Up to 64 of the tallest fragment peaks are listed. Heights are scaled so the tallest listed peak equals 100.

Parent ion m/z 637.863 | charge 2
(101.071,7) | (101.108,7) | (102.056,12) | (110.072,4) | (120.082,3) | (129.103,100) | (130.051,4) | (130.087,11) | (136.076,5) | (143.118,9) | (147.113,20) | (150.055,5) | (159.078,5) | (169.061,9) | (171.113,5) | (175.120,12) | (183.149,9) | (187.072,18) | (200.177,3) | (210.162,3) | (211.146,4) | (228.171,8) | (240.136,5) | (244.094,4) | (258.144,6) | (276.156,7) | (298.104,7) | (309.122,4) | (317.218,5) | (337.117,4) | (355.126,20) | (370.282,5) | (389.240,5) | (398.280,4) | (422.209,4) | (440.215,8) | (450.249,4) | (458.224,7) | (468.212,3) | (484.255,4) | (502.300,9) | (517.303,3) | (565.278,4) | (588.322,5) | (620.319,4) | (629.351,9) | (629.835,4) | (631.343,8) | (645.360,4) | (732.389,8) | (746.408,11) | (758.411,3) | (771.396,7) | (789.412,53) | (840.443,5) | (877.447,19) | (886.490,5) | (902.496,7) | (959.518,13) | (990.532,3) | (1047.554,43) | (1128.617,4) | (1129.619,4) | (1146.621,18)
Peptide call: KVGIMTQQLEK
Chance of being right: 99%
Formula: C55H99N15O17S
Calculated mass: 1273.7064 Da
Bonds covered: 10 of 10
From protein: Structural maintenance of chromosomes protein 1B (Smc1b, Q920F6)
Protein positions: 385-395
Protein's organism: Mus musculus
Fragment ions:
Q immonium 101.07
a1 101.11
E immonium 102.06
y1-H2O 129.10
y1-NH3 130.09
y1 147.11
a2 200.18
b2-H2O 210.16
b2-NH3 211.15
b2 228.17
y2-H2O 258.14
y2 276.16
a4 370.28
y3 389.24
b4 398.28
y4 517.30
prec-NH3²⁺ 629.35
y5 645.36
y6 746.41
y7 877.45
b8 886.49
y8 990.53
y9 1047.55
b10 1128.62
b10 isotope 1129.62
y10 1146.62
Another precursor seems to contribute: EGEGLGTEGQGIK (2+, m/z 637.82): b2 187.07, y3 317.22, y5 502.30, y6 631.34, y7 732.39, y8 789.41, y9 902.50, y10 959.52

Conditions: Biological source: Mus musculus. Protease used: trypsin. Mass spectrometer: Q Exactive Plus. Fragmentation method: HCD.